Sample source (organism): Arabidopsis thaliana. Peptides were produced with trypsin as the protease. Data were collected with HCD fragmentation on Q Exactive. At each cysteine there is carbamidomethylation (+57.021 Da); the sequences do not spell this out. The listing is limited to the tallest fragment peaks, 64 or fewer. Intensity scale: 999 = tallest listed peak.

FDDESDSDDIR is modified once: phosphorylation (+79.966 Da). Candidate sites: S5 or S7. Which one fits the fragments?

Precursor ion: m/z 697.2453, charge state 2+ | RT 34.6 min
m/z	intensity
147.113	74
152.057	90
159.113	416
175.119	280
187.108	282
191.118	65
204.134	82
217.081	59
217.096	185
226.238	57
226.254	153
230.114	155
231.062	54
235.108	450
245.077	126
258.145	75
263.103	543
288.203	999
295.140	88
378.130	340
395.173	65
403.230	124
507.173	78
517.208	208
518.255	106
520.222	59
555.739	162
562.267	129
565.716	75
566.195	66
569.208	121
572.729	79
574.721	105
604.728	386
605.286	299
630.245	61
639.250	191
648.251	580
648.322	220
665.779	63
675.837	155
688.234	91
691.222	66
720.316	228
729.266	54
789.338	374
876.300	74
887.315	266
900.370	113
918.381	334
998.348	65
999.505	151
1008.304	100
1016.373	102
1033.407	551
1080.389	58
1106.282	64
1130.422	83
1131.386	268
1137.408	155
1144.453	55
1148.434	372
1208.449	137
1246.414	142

The fragment evidence, y5 at 605.286 and y6 at 720.316, agrees with S5 but not with S7. FDDES[Phospho]DSDDIR, with S5 as the site.

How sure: 99%
Ion assignments:
175.119,y1
217.081,internal DE-CO
231.062,internal DD
235.108,a2
245.077,internal DE
263.103,b2
288.203,y2
378.130,b3
395.173,y7-H3PO4++
403.230,y3
507.173,b4
517.208,y9-H3PO4++
518.255,y4
566.195,y9++
574.721,y10-H3PO4++
605.286,y5
648.251,precursor-H3PO4++
688.234,precursor-H2O++
691.222,b6-H3PO4
720.316,y6
789.338,y7-H3PO4
887.315,y7
918.381,y8-H3PO4
998.348,y8-H2O
1008.304,b9-H3PO4
1033.407,y9-H3PO4
1106.282,b9
1131.386,y9
1148.434,y10-H3PO4
1246.414,y10